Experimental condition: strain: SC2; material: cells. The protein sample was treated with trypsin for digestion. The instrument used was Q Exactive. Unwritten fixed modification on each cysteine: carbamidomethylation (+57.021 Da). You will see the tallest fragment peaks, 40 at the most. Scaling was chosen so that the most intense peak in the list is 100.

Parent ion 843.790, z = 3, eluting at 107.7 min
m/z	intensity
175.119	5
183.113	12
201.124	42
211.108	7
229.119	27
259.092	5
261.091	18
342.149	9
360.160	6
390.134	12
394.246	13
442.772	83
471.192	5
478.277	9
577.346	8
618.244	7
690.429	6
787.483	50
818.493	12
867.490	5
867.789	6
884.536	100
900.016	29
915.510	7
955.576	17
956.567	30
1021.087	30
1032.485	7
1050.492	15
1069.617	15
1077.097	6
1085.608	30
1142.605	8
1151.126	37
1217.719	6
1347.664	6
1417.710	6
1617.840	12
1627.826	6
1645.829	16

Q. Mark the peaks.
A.
- 175.119: y1
- 201.124: a2
- 211.108: b2-H2O
- 229.119: b2
- 259.092: int. EE
- 261.091: int. ME
- 342.149: b3-H2O
- 360.160: b3
- 390.134: int. MEE
- 394.246: y7 2+
- 442.772: y8 2+
- 471.192: b4-H2O
- 478.277: y4
- 577.346: y5
- 618.244: b5
- 690.429: y6
- 787.483: y7
- 818.493: y15 2+
- 884.536: y8
- 900.016: y16 2+
- 955.576: y9
- 956.567: y17 2+
- 1021.087: y18 2+
- 1032.485: b8-H2O
- 1050.492: b8
- 1069.617: y10
- 1077.097: y19-NH3 2+
- 1085.608: y19 2+
- 1142.605: y20-NH3 2+
- 1151.126: y20 2+
- 1347.664: b11
- 1617.840: a14
- 1627.826: b14-H2O
- 1645.829: b14

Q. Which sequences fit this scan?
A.
#1 EVMEEIYRPLSLNAPPLVFVGR (0.99)